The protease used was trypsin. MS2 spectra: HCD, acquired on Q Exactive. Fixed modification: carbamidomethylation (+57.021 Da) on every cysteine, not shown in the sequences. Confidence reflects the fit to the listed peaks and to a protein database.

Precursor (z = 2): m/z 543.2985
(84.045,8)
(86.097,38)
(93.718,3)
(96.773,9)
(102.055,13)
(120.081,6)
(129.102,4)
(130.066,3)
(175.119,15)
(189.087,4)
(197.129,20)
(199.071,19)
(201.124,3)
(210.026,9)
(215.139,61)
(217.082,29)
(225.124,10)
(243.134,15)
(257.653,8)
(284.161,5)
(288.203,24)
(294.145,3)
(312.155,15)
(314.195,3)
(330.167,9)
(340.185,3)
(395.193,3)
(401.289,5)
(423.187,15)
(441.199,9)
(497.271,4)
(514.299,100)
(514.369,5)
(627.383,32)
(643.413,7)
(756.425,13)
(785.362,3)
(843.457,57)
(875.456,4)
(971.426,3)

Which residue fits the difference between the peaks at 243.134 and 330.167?
A difference of 87.033 is observed; it matches serine (S), residue mass 87.032.

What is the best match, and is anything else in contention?
#1 ELSEIPELR 99%

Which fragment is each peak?
ion	m/z
y_1	175.12
y_2	288.20
y_4	514.30
y_4++	257.65
y_5	627.38
y_5++	314.20
y_6	756.43
y_7	843.46
b_2	243.13
b_3	330.17
y_4-NH3	497.27
b_2-H2O	225.12
b_3-H2O	312.16
b_4-H2O	441.20
a_1	102.06
a_2	215.14
int(SE-CO)	189.09
int(SE-H2O)	199.07
int(LS)	201.12
int(SE)	217.08
int(EIP)	340.19
immonium E-H2O	84.05
immonium L/I	86.10

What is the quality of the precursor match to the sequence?
Referenced to the computed m/z of 543.2955, the error is +5.5 ppm.

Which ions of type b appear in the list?
b2 and b3.

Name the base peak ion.
The annotation at m/z 514.299 is y_4, which stands for the last 4 residues (PELR), charge 1+.